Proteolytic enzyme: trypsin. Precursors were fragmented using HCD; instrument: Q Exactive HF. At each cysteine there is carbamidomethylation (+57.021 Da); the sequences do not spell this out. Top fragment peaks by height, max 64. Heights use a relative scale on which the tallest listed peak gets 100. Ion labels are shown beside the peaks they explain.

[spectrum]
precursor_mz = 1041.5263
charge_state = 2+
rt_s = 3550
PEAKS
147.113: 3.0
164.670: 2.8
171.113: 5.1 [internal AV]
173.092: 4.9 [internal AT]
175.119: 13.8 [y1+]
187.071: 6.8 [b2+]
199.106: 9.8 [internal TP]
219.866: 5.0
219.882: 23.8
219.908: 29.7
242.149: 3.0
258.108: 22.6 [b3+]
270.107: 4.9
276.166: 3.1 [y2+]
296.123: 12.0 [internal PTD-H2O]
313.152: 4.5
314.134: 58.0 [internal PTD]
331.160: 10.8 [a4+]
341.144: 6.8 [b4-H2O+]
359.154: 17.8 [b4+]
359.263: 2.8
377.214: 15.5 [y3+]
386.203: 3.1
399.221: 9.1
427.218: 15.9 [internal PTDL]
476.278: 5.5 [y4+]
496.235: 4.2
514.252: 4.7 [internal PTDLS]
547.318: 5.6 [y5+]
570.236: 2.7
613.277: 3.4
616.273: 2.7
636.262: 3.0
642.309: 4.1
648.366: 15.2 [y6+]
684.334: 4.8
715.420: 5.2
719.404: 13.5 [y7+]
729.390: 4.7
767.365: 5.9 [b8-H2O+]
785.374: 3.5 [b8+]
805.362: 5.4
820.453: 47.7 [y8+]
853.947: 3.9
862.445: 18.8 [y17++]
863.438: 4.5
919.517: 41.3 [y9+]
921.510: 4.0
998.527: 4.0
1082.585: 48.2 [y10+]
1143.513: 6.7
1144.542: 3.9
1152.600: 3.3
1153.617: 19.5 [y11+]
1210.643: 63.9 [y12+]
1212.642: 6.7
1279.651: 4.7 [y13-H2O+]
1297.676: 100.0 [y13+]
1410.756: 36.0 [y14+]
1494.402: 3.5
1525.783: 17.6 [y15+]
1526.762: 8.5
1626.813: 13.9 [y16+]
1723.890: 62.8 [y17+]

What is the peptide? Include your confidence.
ADATPTDLSGAYVTATAVTTR [secure]